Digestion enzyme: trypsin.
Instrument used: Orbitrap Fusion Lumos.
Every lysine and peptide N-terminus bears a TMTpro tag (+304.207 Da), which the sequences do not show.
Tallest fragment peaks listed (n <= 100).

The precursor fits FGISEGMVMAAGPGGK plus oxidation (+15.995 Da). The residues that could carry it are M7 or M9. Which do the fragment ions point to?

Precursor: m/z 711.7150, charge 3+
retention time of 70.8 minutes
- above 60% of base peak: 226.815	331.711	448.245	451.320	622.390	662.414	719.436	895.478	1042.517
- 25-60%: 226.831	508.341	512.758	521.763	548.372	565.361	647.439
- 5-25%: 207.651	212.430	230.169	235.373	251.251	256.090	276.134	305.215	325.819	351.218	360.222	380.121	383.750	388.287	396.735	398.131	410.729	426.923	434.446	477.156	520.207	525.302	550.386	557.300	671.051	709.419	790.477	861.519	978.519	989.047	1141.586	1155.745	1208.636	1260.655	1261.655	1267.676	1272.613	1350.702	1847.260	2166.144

Supporting ion data: b7 at 1042.517 and b8 at 1141.586. Fit: M7, not M9. FGISEGM(ox)VMAAGPGGK, with M7 as the site.

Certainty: 99%
Peaks accounted for:
451.320 → y1
508.341 → y2
565.361 → y3
662.414 → y4
331.711 → y4(2+)
719.436 → y5
360.222 → y5(2+)
790.477 → y6
622.390 → b3
709.419 → b4
895.478 → b6
1042.517 → b7
1141.586 → b8
978.519 → b7-CH4SO
1208.636 → b9-CH4SO
1350.702 → b11-CH4SO
305.215 → tag ion